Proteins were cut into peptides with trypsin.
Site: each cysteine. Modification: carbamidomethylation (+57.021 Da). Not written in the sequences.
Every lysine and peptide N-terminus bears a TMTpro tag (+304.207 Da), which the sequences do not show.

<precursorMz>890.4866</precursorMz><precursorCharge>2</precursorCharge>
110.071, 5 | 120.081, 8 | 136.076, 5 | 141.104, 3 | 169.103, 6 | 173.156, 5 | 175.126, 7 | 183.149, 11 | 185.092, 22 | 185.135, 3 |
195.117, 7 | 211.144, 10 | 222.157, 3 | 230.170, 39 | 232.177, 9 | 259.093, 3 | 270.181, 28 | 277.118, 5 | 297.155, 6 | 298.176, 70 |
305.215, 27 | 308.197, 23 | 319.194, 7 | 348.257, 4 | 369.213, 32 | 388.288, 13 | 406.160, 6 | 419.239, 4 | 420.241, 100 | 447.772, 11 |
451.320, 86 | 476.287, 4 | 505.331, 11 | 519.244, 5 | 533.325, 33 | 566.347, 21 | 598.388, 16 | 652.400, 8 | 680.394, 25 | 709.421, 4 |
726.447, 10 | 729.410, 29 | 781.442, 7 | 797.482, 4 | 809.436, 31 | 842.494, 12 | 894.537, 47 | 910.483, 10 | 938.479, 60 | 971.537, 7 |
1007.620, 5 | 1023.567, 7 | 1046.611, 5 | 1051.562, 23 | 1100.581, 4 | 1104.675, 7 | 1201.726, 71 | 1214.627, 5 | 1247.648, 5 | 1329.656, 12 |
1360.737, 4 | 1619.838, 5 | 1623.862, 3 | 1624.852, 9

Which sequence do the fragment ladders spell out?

Precursor m/z 890.4866, charge 2+, neutral mass 1778.959 Da.

y ions, from the C-terminus, starting at water plus a proton (19.018):
y1 451.320: +432.302 = K(+304.21)
y2 566.347: +115.027 = D
y3 729.410: +163.063 = Y
y4 842.494: +113.084 = L/I
y5 971.537: +129.043 = E
y6 1100.581: +129.044 = tentatively E
y7 1247.648: +147.067 = F
y8 1360.737: +113.089 = L/I
Subtracting the last y ion from MH+: 419.23 = D with the terminal +304.21

b ions in order from the N-terminus, measured from a proton (1.007):
b1 420.241: +419.234 = D with the terminal +304.21
b2 533.325: +113.084 = L/I
b3 680.394: +147.069 = F
b4 809.436: +129.042 = tentatively E
b5 938.479: +129.043 = E
b6 1051.562: +113.083 = L/I
b7 1214.627: +163.065 = Y
b8 1329.656: +115.029 = D
Gap between the last b ion and the whole peptide (MH+, less water): 432.30 = K(+304.21)

Together the steps give DLF<gap 129.042>ELYDK, with each open stretch written as its mass. L = Leu or Ile.

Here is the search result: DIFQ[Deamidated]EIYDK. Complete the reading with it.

129.042: Q[Deamidated], 129.043 by calculation
Whole peptide: calculated 1778.959 Da, measured 1778.959.

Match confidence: high, 99%
Ion assignments: b1 at 420.241, y1 at 451.320, b5 at 938.479, b2 at 533.325, b4 at 809.436, y3 at 729.410, tag ion at 305.215, b3 at 680.394, b6 at 1051.562, y2 at 566.347, b8 at 1329.656, y4 at 842.494, a2 at 505.331, a5 at 910.483, F immonium at 120.081, a3 at 652.400, a6 at 1023.567, a4 at 781.442, y5 at 971.537, internal FQ[Deamidated]E at 406.160, y7 at 1247.648, Y immonium at 136.076, b7 at 1214.627, internal IFQ[Deamidated]E at 519.244, internal FQ[Deamidated] at 277.118, y6 at 1100.581, y8 at 1360.737, internal Q[Deamidated]E at 259.093